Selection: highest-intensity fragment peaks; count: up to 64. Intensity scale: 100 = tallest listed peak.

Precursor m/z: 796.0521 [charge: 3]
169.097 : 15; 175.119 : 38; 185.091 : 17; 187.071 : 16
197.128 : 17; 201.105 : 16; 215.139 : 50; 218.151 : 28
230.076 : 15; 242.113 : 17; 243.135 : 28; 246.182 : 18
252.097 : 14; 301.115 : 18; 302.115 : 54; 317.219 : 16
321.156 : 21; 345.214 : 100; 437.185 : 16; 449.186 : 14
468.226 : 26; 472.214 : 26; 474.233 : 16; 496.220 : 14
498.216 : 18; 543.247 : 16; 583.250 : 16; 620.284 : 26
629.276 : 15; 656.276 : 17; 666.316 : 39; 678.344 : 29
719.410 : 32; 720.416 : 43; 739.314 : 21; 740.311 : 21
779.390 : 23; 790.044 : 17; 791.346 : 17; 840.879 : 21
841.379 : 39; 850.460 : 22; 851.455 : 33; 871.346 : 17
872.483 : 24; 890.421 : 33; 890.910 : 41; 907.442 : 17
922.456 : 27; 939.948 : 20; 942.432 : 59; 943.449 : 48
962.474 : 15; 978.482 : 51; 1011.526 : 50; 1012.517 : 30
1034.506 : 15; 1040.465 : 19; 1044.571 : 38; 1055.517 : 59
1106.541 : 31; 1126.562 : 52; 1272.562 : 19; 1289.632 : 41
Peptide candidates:
1. LEDNAPMSAGGFAQFYDKVPTK [60%]
Fragment ions: 345.214 (y3), 215.139 (a2), 243.135 (b2), 922.456 (y17^2), 850.460 (y7), 790.044 (parent-H2O^3), 543.247 (b5)

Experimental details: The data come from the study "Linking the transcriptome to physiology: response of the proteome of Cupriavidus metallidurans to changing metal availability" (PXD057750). The sample was taken from Cupriavidus metallidurans CH34. The sample: medium: Tris-buffered mineral salt medium with sodium gluconate. The protease here was trypsin. Measured on Orbitrap Exploris 480 (HCD).